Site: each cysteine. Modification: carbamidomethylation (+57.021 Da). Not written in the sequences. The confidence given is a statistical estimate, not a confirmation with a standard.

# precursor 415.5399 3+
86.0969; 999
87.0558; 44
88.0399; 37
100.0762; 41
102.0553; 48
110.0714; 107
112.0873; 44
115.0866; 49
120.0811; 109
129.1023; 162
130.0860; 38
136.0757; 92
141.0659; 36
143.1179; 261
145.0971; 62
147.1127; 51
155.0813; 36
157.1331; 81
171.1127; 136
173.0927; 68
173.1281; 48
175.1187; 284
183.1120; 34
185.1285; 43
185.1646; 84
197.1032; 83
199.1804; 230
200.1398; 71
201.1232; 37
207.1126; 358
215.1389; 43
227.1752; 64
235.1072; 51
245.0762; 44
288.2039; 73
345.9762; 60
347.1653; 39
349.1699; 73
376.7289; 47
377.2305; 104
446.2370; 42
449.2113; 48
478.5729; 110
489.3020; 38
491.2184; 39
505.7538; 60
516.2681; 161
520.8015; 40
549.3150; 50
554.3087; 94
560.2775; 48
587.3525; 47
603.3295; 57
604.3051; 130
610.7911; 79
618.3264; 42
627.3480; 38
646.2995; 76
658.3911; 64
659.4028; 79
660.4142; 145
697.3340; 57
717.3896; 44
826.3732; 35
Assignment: SFLAEHNVGDR
Estimated probability: 99%
Alternatives: n/a
Modifications: none | Theoretical neutral mass: 1243.5945 Da | Precursor mass error: +2.7 ppm | Bond coverage: 8 of 10 | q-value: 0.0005 | Observed mass: 1243.598 Da | Peptide ends: one end was not made by the enzyme | Order not shown by the fragments: S1-F2, G9-D10
Fragment annotation: 86.0969 -> Imm-L/I, 87.0558 -> Imm-N, 88.0399 -> Imm-D, 102.0553 -> Imm-E, 110.0714 -> Imm-H, 112.0873 -> Imm-R-17, 120.0811 -> Imm-F, 175.1187 -> y1, 207.1126 -> a2, 235.1072 -> b2, 347.1653 -> y3, 349.1699 -> y6(2+), 446.2370 -> y4, 449.2113 -> y8(2+), 505.7538 -> y9(2+), 560.2775 -> y5, 697.3340 -> y6, 826.3732 -> y7

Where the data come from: The biological source of the sample is Phormidium sp. OSCR. Stable isotope probing with 13C-bicarbonate combined with metaproteomics was used to follow carbon transfer from the cyanobacterium Candidatus Phormidium alkaliphilum to heterotrophic members of an alkaliphilic soda-lake consortium. Cultures from a stirred photobioreactor received 2% 13C bicarbonate under a 16:8 h light:dark cycle. Samples were taken initially and at the end of each day and night over two days. Sample details: material: cell pellet; treatment: 13C-bicarbonate (2% 13C); setting: stirred photobioreactor, 16:8 h light:dark. The protease used was trypsin. Acquired on Q Exactive with HCD.